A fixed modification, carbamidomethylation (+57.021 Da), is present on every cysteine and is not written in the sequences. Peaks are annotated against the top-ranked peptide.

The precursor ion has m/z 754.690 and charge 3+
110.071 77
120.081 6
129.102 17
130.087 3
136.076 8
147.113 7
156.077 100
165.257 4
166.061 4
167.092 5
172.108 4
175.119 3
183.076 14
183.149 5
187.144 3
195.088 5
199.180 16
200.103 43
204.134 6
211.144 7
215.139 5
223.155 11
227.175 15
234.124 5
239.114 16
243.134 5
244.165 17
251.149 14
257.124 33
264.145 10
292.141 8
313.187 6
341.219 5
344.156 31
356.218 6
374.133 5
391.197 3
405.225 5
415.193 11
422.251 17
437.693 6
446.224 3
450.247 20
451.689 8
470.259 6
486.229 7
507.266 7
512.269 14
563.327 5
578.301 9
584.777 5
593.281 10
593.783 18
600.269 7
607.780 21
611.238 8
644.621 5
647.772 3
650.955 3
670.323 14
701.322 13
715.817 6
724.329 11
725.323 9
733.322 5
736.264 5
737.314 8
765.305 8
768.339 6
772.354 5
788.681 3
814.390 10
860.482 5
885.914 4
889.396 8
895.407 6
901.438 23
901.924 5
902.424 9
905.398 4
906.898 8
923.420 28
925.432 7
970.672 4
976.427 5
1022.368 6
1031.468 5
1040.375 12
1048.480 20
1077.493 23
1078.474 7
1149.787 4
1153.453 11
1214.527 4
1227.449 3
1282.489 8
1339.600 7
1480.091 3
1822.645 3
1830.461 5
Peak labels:
mz,ion
156.077,y1 +H
257.124,y2 +T
344.156,y3 +S
415.193,y4 +A
486.229,y5 +A
600.269,y6 +N
701.322,y7 +T
901.438,y9 +SL
593.281,y11^2+ +HF
670.323,y13^2+ +PG
906.898,y18^2+
200.103,b2 +AQ
313.187,b3 +L
450.247,b4 +H
507.266,b5 +G
578.301,b6 +A
923.420,b9 +SEE
1077.493,b11 +PG
607.780,b12^2+ +H
239.114,y2-H2O
1031.468,y10-NH3
584.777,y11-NH3^2+
183.076,b2-NH3
715.817,b14-H2O^2+
172.108,a2
422.251,a4
167.092,internal-HG-CO
187.144,internal-LT-CO
195.088,internal-HG
215.139,internal-LT
223.155,internal-LH-CO
251.149,internal-LH
292.141,internal-PGH
110.071,H immonium
120.081,F immonium
Interpretation: AQLHGASEEPGHFSLTNAASTH (99%)
Intensity explained: 57%
Bonds covered: 16 of 21
Source protein: Basement membrane-specific heparan sulfate proteoglycan core protein (HSPG2, P98160)
Residues: 941-962
Protein's organism: Homo sapiens

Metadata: The analysed material came from Homo sapiens. Sample conditions: clinical group: histologically normal; time: adult; material: ovary; extract: basic reversed-phase peptide fractionation; method: basic reversed-phase fractionation, LTQ Orbitrap Elite; fraction: 06. The fragments were produced by HCD.